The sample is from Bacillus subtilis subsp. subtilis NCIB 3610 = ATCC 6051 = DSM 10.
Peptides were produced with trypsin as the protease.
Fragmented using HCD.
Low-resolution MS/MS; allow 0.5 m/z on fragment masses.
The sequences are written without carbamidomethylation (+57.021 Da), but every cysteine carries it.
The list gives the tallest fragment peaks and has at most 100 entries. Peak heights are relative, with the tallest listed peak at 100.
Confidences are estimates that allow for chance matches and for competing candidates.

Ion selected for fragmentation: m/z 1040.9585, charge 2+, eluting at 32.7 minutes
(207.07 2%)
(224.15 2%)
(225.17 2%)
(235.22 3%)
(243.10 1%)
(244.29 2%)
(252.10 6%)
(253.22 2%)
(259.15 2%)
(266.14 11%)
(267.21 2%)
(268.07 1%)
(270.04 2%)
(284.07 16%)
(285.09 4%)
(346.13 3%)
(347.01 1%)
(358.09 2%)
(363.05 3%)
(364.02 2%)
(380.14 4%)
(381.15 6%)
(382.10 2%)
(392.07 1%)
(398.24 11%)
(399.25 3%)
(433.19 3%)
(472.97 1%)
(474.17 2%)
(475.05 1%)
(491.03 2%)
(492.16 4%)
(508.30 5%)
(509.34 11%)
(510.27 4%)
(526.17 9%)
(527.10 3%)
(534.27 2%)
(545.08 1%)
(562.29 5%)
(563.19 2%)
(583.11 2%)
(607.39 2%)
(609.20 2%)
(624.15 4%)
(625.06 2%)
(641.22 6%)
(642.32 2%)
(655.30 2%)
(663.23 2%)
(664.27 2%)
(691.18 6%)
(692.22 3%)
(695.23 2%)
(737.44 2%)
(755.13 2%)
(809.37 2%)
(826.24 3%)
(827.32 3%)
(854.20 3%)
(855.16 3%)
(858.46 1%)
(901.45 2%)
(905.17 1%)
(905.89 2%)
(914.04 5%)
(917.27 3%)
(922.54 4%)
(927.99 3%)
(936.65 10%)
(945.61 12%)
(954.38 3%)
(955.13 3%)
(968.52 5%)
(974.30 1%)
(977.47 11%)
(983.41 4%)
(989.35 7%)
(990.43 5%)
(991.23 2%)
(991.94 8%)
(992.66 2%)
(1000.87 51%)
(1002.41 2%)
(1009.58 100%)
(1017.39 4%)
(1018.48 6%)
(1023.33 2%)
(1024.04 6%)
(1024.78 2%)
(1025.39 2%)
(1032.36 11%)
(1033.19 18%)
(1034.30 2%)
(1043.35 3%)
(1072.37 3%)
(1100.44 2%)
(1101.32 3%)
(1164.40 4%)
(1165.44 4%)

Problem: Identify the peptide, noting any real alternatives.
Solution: RFEEEYYM(ox)YLDQNHK - firm, 99%

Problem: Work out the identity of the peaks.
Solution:
* 266.14 = y2-18
* 284.07 = y2
* 380.14 = y3-18
* 381.15 = y3-17
* 382.10 = y3-17 iso1
* 398.24 = y3
* 399.25 = y3 iso1
* 433.19 = b3
* 509.34 = b7^2
* 526.17 = y4
* 527.10 = y4 iso1
* 534.27 = a4
* 562.29 = b4
* 563.19 = b4 iso1
* 624.15 = y5-17
* 625.06 = y5-17 iso1
* 641.22 = y5
* 642.32 = y5 iso1
* 691.18 = b5
* 692.22 = b5 iso1
* 826.24 = a6
* 854.20 = b6
* 989.35 = a7
* 1017.39 = b7
* 1164.40 = b8